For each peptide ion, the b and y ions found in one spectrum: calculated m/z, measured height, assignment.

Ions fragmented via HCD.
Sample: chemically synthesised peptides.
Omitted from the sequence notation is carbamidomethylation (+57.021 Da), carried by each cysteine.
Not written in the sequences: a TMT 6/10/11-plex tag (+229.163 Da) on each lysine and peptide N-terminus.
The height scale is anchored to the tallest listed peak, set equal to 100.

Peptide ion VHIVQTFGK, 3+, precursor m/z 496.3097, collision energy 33
```
(233.6524,11) = b2++
(290.1944,35) = b3++
(329.2386,10) = b1
(339.7286,18) = b4++
(341.2103,1) = y4++
(376.2757,10) = y1
(403.7579,25) = b5++
(405.2396,1) = y5++
(433.2972,73) = y2
(454.2818,5) = b6++
(466.2975,100) = b2
(579.3816,47) = b3
(580.3656,57) = y3
(678.4500,30) = b4
(681.4133,45) = y4
(806.5086,4) = b5
(809.4719,16) = y5
(908.5403,3) = y6
```

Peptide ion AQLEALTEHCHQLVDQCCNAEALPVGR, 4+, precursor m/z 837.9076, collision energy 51
```
(175.1190,41) = y1
(214.6344,4) = y4++
(232.1404,20) = y2
(271.1765,11) = y5++
(301.2073,40) = b1
(331.2088,12) = y3
(428.2616,69) = y4
(429.2659,100) = b2
(541.3456,17) = y5
(542.3500,55) = b3
(611.8351,11) = b9++
(612.3828,24) = y6
(671.3926,100) = b4
(691.8504,10) = b10++
(741.4254,17) = y7
(742.4297,88) = b5
(760.3799,5) = b11++
(812.4625,7) = y8
(824.4092,3) = b12++
(855.5137,31) = b6
(926.5054,5) = y9
(956.5614,18) = b7
(1085.6040,24) = b8
(1222.6630,4) = b9
```

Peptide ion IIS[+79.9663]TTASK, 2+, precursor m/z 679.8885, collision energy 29
```
(343.2543,100) = b1
(376.2757,26) = y1
(456.3383,54) = b2
(463.3078,29) = y2
(534.3448,27) = y3
(635.3926,27) = y4
(736.4402,47) = y5
(825.4321,1) = b5
(896.4692,2) = b6
(903.4386,9) = y6
(983.5012,2) = b7
(1016.5226,5) = y7
```

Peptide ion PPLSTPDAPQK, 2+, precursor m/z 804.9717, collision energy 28
```
(327.2230,4) = b1
(376.2757,25) = y1
(504.3343,2) = y2
(537.3598,12) = b3
(601.3871,36) = y3
(624.3918,16) = b4
(672.4242,100) = y4
(725.4395,29) = b5
(787.4511,4) = y5
(884.5039,36) = y6
(937.5192,67) = b7
(985.5516,9) = y7
(1008.5563,16) = b8
(1072.5836,5) = y8
(1233.6677,4) = b10
(1282.7205,11) = y10
```

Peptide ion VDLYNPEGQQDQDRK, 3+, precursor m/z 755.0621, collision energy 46
```
(266.6920,9) = y2++
(329.2386,15) = b1
(376.2757,20) = y1
(388.2348,8) = y4++
(444.2656,100) = b2
(532.3768,11) = y2
(557.3496,35) = b3
(602.3176,3) = y8++
(715.3653,2) = y10++
(720.4130,16) = b4
(775.4623,7) = y4
(834.4559,15) = b5
(890.4893,1) = y5
(1203.6279,3) = y8
(1429.7233,3) = y10
```

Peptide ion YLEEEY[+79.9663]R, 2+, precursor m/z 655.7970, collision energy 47
```
(175.1190,100) = y1
(393.2336,93) = b1
(418.1486,79) = y2
(506.3176,41) = b2
(547.1912,16) = y3
(635.3602,44) = b3
(676.2338,5) = y4
(764.4028,20) = b4
(805.2764,3) = y5
(893.4454,6) = b5
(918.3605,7) = y6
```

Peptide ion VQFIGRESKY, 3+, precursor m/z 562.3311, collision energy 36
```
(182.0812,8) = y1
(329.2386,33) = b1
(456.2610,3) = y5++
(457.2972,70) = b2
(465.7898,26) = b6++
(484.7718,7) = y6++
(530.3110,9) = b7++
(539.3391,24) = y2
(541.3138,6) = y7++
(573.8271,3) = b8++
(604.3656,100) = b3
(614.8480,14) = y8++
(626.3711,52) = y3
(678.8773,54) = y9++
(717.4497,31) = b4
(755.4137,79) = y4
(774.4711,14) = b5
(968.5363,5) = y6
(1081.6204,3) = y7
(1146.6469,3) = b8
```

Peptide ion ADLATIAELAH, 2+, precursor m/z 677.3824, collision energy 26
```
(156.0768,100) = y1
(227.1139,42) = y2
(301.2073,1) = b1
(340.1979,13) = y3
(416.2343,10) = b2
(469.2405,6) = y4
(529.3184,2) = b3
(540.2776,5) = y5
(600.3555,10) = b4
(653.3617,1) = y6
(701.4031,9) = b5
(754.4094,2) = y7
(814.4872,16) = b6
(885.5243,13) = b7
(938.5306,4) = y9
(1014.5669,36) = b8
(1127.6510,28) = b9
(1198.6881,55) = b10
```

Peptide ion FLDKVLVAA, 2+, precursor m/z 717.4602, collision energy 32
```
(161.0921,1) = y2
(260.1605,1) = y3
(377.2386,6) = b1
(481.8074,5) = b4++
(490.3227,4) = b2
(531.3416,27) = b5++
(587.8837,74) = b6++
(605.3496,19) = b3
(637.4178,100) = b7++
(672.9364,53) = b8++
(829.5709,10) = y6
(944.5978,3) = y7
(1057.6819,4) = y8
(1174.7600,1) = b6
```

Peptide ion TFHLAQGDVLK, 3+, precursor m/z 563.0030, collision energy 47
```
(308.1762,50) = b3++
(331.2179,47) = b1
(364.7183,8) = b4++
(376.2757,43) = y1
(400.2368,3) = b5++
(478.2863,100) = b2
(480.2898,2) = y7++
(489.3598,25) = y2
(588.4282,7) = y3
(615.3452,41) = b3
(703.4551,2) = y4
(728.4293,3) = b4
(760.4766,5) = y5
(799.4664,1) = b5
```

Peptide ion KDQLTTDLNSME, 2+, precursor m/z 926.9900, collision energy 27
```
(148.0604,3) = y1
(279.1009,8) = y2
(366.1329,3) = y3
(480.1759,4) = y4
(573.3502,7) = b6++
(587.4281,5) = b1
(593.2599,2) = y5
(630.8636,100) = b7++
(687.4056,37) = b8++
(702.4550,24) = b2
(744.4271,67) = b9++
(787.9431,72) = b10++
(830.5136,6) = b3
(853.4634,24) = b11++
(943.5977,8) = b4
(1044.6454,5) = b5
(1145.6930,3) = b6
(1151.5249,2) = y10
(1260.7200,10) = b7
(1373.8041,5) = b8
(1487.8469,2) = b9
(1574.8790,1) = b10
```

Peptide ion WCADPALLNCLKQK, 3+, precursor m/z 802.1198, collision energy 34
```
(376.2757,42) = y1
(416.2495,15) = b1
(431.2997,5) = y3++
(504.3343,13) = y2
(567.8571,5) = y5++
(576.2802,5) = b2
(624.8785,13) = y6++
(647.3173,4) = b3
(681.4206,11) = y7++
(737.9626,3) = y8++
(762.3442,67) = b4
(822.0076,100) = y10++
(861.5922,7) = y3
(879.5211,7) = y11++
(915.0396,5) = y12++
(930.4341,12) = b6
(951.0125,8) = b12++
(995.0549,7) = y13++
(1015.0418,4) = b13++
(1043.5182,6) = b7
(1248.7499,5) = y6
```

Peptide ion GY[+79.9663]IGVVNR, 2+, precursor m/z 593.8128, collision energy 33
```
(175.1190,95) = y1
(287.1917,14) = b1
(289.1619,55) = y2
(388.2303,45) = y3
(487.2987,13) = y4
(530.2213,21) = b2
(544.3202,18) = y5
(643.3054,21) = b3
(657.4042,9) = y6
(700.3268,59) = b4
(799.3953,100) = b5
(898.4637,51) = b6
(900.4339,8) = y7
(1012.5066,43) = b7
```